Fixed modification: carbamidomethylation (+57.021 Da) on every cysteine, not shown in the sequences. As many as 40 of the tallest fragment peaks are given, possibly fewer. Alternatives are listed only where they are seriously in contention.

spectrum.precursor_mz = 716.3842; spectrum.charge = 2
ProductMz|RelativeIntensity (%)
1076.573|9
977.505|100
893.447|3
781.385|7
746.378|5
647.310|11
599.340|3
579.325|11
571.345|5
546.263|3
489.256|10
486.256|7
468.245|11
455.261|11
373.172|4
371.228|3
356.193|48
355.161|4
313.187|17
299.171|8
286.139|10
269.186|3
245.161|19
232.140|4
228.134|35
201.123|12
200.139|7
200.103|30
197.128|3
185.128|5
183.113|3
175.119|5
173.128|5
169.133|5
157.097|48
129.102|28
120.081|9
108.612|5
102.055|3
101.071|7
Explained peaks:
175.12 y1
232.14 y2
579.33 y5
781.39 y7
977.51 y9
489.26 y9^2+
1076.57 y10
157.10 b1
228.13 b2
356.19 b3
455.26 b4
129.10 a1
200.14 a2
169.13 int. VP-CO
197.13 int. VP
200.10 int. AQ
299.17 int. AQV
373.17 int. VSDA
101.07 imm Q
Candidate: (+43.01)-IAQVPVSDAYLGR (90%)
PTMs: carbamylation on the N-terminus
Formula: C63H102N18O20
Monoisotopic mass: 1430.7518 Da
Precursor mass error: +1.4 ppm
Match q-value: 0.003
From protein: ATP synthase subunit alpha, chloroplastic (atpA, A0A2Z6DT34)
Position in protein: 95-107
Taxon: Marchantia polymorpha
Order not shown by the fragments: P5-V6, S7-D8, A9-L11

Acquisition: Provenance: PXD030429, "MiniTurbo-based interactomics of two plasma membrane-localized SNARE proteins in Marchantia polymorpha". Taxonomy: Marchantia polymorpha. Protease for the digest: trypsin. Fragmentation: HCD; instrument: Q Exactive.